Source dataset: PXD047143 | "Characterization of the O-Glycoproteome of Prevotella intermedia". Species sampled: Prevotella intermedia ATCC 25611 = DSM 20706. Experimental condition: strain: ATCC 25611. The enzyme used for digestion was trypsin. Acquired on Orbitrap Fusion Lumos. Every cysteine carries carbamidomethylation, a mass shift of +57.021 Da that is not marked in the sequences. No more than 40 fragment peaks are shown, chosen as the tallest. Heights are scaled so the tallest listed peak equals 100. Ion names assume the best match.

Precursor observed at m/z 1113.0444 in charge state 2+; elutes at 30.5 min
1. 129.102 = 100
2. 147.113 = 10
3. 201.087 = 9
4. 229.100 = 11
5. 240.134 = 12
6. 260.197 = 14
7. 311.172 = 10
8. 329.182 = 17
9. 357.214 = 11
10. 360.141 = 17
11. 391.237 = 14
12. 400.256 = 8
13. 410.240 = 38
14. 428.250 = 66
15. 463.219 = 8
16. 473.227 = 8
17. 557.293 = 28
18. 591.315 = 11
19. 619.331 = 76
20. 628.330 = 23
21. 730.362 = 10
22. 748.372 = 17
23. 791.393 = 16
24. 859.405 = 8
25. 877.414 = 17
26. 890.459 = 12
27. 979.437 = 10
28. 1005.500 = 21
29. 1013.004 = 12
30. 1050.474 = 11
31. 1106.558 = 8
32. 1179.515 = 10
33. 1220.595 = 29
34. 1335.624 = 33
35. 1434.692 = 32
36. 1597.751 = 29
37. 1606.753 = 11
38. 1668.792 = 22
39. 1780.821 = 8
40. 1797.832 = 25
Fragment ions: 129.102 -> y(1)-H2O; 147.113 -> y(1); 201.087 -> b(2); 229.100 -> internal-PM; 260.197 -> y(2); 311.172 -> b(3)-H2O; 329.182 -> b(3); 357.214 -> internal-EKV; 360.141 -> internal-PMM; 391.237 -> y(3); 400.256 -> a(4); 410.240 -> b(4)-H2O; 428.250 -> b(4); 463.219 -> internal-VEAY; 473.227 -> internal-PMML; 557.293 -> b(5); 619.331 -> y(5); 628.330 -> b(6); 730.362 -> y(6)-H2O; 748.372 -> y(6); 791.393 -> b(7); 859.405 -> y(7)-H2O; 877.414 -> y(7); 890.459 -> b(8); 1013.004 -> y(17)^2; 1106.558 -> y(9); 1335.624 -> y(11); 1434.692 -> y(12); 1597.751 -> y(13); 1606.753 -> b(14); 1668.792 -> y(14); 1780.821 -> y(15)-NH3; 1797.832 -> y(15)
Candidate sequences:
* AEKVEAYVDNTKEEPMMLK	0.99
Mods: none | Elemental formula: C96H157N23O33S2 | Precursor error: -0.6 ppm | Bonds covered: 14 of 18 | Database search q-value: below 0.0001 | Neutral mass: 2224.074 Da | Order not fixed by the main ion series: A1-E2, D9-N10, T11-K12, P15-M16